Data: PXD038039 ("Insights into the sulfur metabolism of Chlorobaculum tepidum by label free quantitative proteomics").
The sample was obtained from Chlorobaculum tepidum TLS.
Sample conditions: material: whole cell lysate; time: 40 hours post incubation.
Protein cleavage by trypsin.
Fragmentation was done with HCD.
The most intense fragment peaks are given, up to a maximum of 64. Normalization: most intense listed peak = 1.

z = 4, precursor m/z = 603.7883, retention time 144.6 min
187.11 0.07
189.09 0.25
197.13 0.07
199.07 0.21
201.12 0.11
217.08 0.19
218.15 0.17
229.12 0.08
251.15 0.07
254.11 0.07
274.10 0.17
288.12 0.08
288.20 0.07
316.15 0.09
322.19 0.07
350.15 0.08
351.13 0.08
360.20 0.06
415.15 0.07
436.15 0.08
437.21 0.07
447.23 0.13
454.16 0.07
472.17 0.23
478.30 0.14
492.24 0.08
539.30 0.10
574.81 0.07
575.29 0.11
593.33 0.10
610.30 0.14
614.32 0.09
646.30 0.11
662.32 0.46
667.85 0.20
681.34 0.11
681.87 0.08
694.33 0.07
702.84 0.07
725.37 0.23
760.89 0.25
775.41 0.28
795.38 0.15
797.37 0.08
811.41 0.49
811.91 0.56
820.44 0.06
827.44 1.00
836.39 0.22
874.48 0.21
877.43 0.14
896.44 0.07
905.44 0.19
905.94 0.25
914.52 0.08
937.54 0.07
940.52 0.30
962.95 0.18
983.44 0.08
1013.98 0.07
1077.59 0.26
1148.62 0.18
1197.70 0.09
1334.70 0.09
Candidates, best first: {"AVESTDGMTADWAHLPHDFLAK": 0.99}
Chemical formula: C107H158N28O34S
Calculated monoisotopic mass: 2411.1216 Da
Precursor mass error: +1.0 ppm
Explained intensity: 64%
Bonds covered: 13 of 21
Protein's organism: Chlorobaculum tepidum
Neutral mass: 2411.124 Da
Order not shown by the fragments: A1-T5, G7-M8, P16-H17, F19-L20, A21-K22
Matched peaks: {"189.09": "internal ST", "199.07": "internal ES-H2O", "201.12": "y2-NH3", "217.08": "internal ES", "218.15": "y2", "229.12": "internal VE", "251.15": "internal HL", "274.10": "internal TDG", "288.12": "internal TAD", "316.15": "internal VES", "322.19": "internal AHL", "350.15": "internal PHD", "478.30": "y4", "539.30": "y9²⁺", "574.81": "y10²⁺", "593.33": "y5", "610.30": "internal PHDFL", "667.85": "y11²⁺", "681.34": "internal PHDFLA", "725.37": "y12²⁺", "760.89": "y13²⁺", "811.41": "y14²⁺", "811.91": "y14²⁺ M+1", "827.44": "y7", "896.44": "y16-H2O²⁺", "905.44": "y16²⁺", "905.94": "y16²⁺ M+1", "940.52": "y8", "962.95": "y17²⁺", "1077.59": "y9", "1148.62": "y10", "1334.70": "y11"}